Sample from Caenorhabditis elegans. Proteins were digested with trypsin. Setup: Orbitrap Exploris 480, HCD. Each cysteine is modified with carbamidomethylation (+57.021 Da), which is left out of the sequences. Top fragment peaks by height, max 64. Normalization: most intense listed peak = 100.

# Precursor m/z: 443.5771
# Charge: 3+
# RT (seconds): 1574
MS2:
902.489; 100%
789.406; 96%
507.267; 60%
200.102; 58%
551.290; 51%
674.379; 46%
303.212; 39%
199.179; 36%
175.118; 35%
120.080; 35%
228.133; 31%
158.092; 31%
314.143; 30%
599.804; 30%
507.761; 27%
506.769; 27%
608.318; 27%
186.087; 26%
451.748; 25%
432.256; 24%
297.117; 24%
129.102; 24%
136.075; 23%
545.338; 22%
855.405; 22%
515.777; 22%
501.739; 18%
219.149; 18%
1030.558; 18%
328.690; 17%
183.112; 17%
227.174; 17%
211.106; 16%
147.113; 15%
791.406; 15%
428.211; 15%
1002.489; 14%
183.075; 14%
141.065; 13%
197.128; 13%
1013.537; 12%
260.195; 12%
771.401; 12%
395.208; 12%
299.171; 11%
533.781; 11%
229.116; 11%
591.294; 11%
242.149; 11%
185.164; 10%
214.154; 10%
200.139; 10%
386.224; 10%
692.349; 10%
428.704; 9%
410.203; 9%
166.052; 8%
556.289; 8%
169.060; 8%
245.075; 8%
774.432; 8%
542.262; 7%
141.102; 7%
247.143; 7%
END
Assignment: INAQIDELEKR
Match confidence: high
Modified residues: none
Molecular formula: C56H97N17O20
Theoretical neutral mass: 1327.7096 Da
Precursor error: -0.1 ppm
Share of listed intensity explained: 65%
Bond coverage: 10 of 10
Source protein: Protein sepa-1 (sepa-1, G5EC37)
Organism: Caenorhabditis elegans
Order not fixed by the main ion series: none
Ions assigned:
* 175.118 = y1
* 303.212 = y2
* 432.256 = y3
* 545.338 = y4
* 674.379 = y5
* 789.406 = y6
* 395.208 = y6++
* 902.489 = y7
* 451.748 = y7++
* 515.777 = y8++
* 551.290 = y9++
* 608.318 = y10++
* 228.133 = b2
* 299.171 = b3
* 158.092 = y1-NH3
* 328.690 = y5-H2O++
* 771.401 = y6-H2O
* 506.769 = y8-H2O++
* 507.267 = y8-NH3++
* 599.804 = y10-NH3++
* 211.106 = b2-NH3
* 410.203 = b4-NH3
* 200.139 = a2
* 186.087 = internal-NA
* 200.102 = internal-AQ
* 214.154 = internal-QI-CO
* 229.116 = internal-ID
* 242.149 = internal-QI
* 245.075 = internal-DE
* 314.143 = internal-NAQ
* 428.211 = internal-AQID